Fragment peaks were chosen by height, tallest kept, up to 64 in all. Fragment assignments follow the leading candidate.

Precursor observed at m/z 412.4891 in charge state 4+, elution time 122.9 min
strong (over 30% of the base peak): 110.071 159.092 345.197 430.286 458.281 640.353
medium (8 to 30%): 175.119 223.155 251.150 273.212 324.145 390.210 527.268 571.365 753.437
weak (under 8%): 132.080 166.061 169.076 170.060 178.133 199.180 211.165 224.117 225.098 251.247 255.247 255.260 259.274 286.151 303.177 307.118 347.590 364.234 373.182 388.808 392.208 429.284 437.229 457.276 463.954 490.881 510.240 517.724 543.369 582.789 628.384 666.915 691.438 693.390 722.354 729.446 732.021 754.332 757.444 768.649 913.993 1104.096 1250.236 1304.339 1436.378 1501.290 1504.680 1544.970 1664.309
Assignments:
175.12: y1
303.18: y2
390.21: y3
527.27: y4
640.35: y5
753.44: y6
345.20: b1
458.28: b2
571.37: b3
757.44: b4
286.15: y2-NH3
373.18: y3-NH3
510.24: y4-NH3
430.29: a2
543.37: a3
729.45: a4
223.16: int HL-CO
225.10: int HS
251.15: int HL
324.15: int WH
364.23: int HLI
437.23: int IWH
110.07: imm(H)
159.09: imm(W)
Likeliest peptide: (tmt)-DLIWHLIHSQR [99%]
PTMs: a TMT 6/10/11-plex tag on the N-terminus | Formula: C73[13C]4H120N21[15N]O18 | Precursor error: +1.1 ppm | Cleavages seen: 10 of 10 | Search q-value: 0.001 | Protein's organism: Mytilus galloprovincialis | Measured neutral mass: 1645.927 Da | Order not shown by the fragments: none

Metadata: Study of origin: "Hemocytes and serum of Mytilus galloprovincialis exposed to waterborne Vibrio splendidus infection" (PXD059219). Species of origin: Mytilus galloprovincialis. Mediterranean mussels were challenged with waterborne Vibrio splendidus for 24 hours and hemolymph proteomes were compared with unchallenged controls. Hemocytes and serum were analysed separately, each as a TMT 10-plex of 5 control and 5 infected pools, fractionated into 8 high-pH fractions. Sample details: run type: fraction series; material: hemocytes; tmt mix: 5 control and 5 Vibrio splendidus infected pools; fraction: high pH fraction 8. Digestion of the proteins employed trypsin. The measurements were made on LTQ Orbitrap Elite.